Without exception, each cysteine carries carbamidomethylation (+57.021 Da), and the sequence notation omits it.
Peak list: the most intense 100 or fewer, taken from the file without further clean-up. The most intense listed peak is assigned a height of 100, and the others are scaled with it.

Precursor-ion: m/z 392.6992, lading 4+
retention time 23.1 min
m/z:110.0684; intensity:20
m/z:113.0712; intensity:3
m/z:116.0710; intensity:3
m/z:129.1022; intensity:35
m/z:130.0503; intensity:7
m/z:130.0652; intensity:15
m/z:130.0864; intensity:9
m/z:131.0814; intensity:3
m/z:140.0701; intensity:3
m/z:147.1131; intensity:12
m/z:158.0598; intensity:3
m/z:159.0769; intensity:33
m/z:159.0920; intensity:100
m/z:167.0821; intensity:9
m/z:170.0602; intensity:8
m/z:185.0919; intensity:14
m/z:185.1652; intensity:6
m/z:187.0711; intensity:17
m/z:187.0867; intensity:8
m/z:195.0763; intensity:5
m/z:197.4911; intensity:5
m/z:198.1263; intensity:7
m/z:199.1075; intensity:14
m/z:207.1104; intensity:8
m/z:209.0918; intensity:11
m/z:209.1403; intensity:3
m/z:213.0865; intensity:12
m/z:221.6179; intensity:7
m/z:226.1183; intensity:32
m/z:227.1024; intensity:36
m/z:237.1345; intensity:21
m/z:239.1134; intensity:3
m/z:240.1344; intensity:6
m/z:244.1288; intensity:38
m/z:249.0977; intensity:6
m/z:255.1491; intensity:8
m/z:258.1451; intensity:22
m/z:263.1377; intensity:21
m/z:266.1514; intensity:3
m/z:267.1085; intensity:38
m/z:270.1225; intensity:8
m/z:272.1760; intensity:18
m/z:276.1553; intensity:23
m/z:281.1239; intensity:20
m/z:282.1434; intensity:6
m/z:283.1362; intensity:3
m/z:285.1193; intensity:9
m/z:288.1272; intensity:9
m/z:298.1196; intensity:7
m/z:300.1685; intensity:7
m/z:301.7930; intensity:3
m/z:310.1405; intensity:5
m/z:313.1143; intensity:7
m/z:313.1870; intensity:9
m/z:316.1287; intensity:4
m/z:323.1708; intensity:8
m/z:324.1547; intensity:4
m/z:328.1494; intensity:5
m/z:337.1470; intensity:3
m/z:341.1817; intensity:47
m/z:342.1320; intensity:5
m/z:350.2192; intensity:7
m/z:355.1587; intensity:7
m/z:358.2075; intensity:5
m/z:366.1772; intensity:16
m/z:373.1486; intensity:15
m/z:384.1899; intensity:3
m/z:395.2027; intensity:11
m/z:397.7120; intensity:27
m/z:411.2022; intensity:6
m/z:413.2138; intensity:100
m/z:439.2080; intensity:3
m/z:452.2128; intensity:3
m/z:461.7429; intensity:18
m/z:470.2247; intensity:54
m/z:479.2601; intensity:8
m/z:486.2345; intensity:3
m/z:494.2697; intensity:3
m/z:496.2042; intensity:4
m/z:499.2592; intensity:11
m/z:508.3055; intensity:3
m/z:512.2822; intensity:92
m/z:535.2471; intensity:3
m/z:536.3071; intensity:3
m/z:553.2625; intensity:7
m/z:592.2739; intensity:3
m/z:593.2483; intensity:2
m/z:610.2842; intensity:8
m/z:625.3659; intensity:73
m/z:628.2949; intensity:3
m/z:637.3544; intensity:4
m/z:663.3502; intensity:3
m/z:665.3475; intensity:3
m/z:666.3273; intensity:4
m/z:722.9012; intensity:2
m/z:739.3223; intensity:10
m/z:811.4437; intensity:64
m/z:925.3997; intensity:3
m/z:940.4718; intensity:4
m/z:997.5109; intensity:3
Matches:
* KDPETGEWLVHEK - secure, 99%
PTMs: none
Molecular formula: C70H106N18O23
Calculated monoisotopic mass: 1566.7678 Da
Error: -0.1 ppm
Cleavages seen: 11 of 12
Protein's organism: Sordaria macrospora
Neutral mass: 1566.768 Da
Order not fixed by the main ion series: K1-D2
Fragment ions: 413.2138 -> y3; 159.0920 -> immonium W; 512.2822 -> y4; 625.3659 -> y5; 811.4437 -> y6; 470.2247 -> b4; 341.1817 -> b3; 244.1288 -> b2; 267.1085 -> int HE; 227.1024 -> b2-NH3; 129.1022 -> y1-H2O; 159.0769 -> int TG; 226.1183 -> b2-H2O; 397.7120 -> y6-NH3²⁺; 276.1553 -> y2; 258.1451 -> y2-H2O; 237.1345 -> int VH; 272.1760 -> int WL-CO; 461.7429 -> y7-H2O²⁺; 187.0711 -> int GE; 366.1772 -> int VHE; 373.1486 -> int GEW; 185.0919 -> int DP-CO; 147.1131 -> y1; 213.0865 -> int DP; 395.2027 -> y3-H2O; 499.2592 -> y8²⁺; 739.3223 -> b7-H2O; 313.1870 -> y5²⁺; 130.0864 -> y1-NH3; 479.2601 -> int LVHE; 207.1104 -> y3²⁺; 610.2842 -> b6-H2O; 323.1708 -> b3-H2O; 350.2192 -> int LVH; 553.2625 -> b5-H2O; 298.1196 -> int EW-H2O; 300.1685 -> int WL; 249.0977 -> int HE-H2O; 328.1494 -> int PET; 310.1405 -> int PET-H2O; 342.1320 -> int DPE; 316.1287 -> int EW; 324.1547 -> b3-NH3; 239.1134 -> int HE-CO; 997.5109 -> y8; 925.3997 -> b8-H2O; 209.1403 -> int VH-CO; 494.2697 -> y4-H2O; 628.2949 -> b6; 486.2345 -> int GEWL; 452.2128 -> b4-H2O; 131.0814 -> int TG-CO

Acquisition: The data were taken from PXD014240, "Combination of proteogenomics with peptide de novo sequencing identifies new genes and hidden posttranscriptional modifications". The sample comes from Sordaria macrospora. Sample details: strain: R19027 (wild type); genotype: wild type; genome: PRJNA391581; material: mycelium; time: 7 days; medium: BMM liquid medium; method: trypsin digestion, pH 8. The protease here was trypsin.